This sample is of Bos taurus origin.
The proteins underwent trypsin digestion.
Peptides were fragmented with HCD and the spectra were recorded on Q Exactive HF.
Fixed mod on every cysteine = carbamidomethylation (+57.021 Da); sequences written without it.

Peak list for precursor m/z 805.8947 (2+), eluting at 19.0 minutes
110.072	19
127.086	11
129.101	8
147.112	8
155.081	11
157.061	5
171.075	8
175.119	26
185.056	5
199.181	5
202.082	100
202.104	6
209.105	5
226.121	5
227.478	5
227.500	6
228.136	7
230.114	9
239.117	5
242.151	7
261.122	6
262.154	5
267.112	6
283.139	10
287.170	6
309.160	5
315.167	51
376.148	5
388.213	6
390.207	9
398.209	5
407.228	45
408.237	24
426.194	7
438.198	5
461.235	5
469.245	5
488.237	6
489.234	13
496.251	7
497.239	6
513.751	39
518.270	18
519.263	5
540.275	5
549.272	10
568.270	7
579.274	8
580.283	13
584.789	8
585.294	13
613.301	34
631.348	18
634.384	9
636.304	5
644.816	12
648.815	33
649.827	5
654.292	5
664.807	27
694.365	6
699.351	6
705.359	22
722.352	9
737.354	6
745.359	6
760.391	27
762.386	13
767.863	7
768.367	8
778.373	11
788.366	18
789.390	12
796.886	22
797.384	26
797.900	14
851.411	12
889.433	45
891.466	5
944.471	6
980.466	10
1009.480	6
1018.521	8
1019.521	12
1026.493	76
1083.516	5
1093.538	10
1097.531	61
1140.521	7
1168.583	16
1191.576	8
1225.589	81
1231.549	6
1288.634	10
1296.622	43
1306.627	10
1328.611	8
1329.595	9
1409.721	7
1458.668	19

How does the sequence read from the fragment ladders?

The neutral mass calculated from the precursor m/z 805.8947 and charge 2+ is 1609.775 Da.

y ladder, read from the C-terminal end, beginning with water plus a proton (19.018):
y1 175.119: +156.101 = R
y2 262.154: +87.035 = S
y3 390.207: +128.053 = Q
y4 518.270: +128.063 = Q
y5 631.348: +113.078 = L/I
y6 760.391: +129.043 = E
y7 889.433: +129.042 = E
y8 1026.493: +137.060 = H
y9 1097.531: +71.038 = A
y10 1168.583: +71.052 = A
y11 1225.589: +57.006 = G
y12 1296.622: +71.033 = A
y13 1409.721: +113.099 = L/I
What is left from the last y ion to MH+: 201.06 = maybe N + S; order not shown

Starting from a proton (1.007), the b series reads from the N-terminus:
b2 202.082: +201.075 = maybe N + S; order not shown
b3 315.167: +113.085 = L/I
b 585.294: +270.127 = maybe N + R; order not shown
b 722.352: +137.058 = H
b 851.411: +129.059 = E
b 1093.538: +242.127 = maybe E + L/I, or K + N; order not shown

Together the steps give [gap 201.075]LAGAAHEELQQSR, with each open stretch written as its mass. Each L may be isoleucine.

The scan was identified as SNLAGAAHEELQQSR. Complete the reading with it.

The gap of 201.075 is SN, calculated 201.075.
Calculated mass 1609.781 Da; observed 1609.775 Da.

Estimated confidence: 99%
Fragment matches:
imm. H 110.072
y1 175.119
b2-NH3 185.056
b2 202.082
internal AH 209.105
internal NL 228.136
internal LQ 242.151
y2 262.154
a3 287.170
b3 315.167
y3 390.207
b5-NH3 426.194
b6-H2O 496.251
b6-NH3 497.239
y8++ 513.751
y4 518.270
y9-H2O++ 540.275
y9++ 549.272
b7-NH3 568.270
y10++ 584.789
b7 585.294
y11++ 613.301
y5 631.348
y12++ 648.815
a8 694.365
y13++ 705.359
b8 722.352
y6 760.391
y14++ 762.386
prec-H2O++ 796.886
prec-NH3++ 797.384
b9 851.411
y7 889.433
y8-NH3 1009.480
y8 1026.493
b11 1093.538
y9 1097.531
y10 1168.583
y11 1225.589
y12 1296.622
y13 1409.721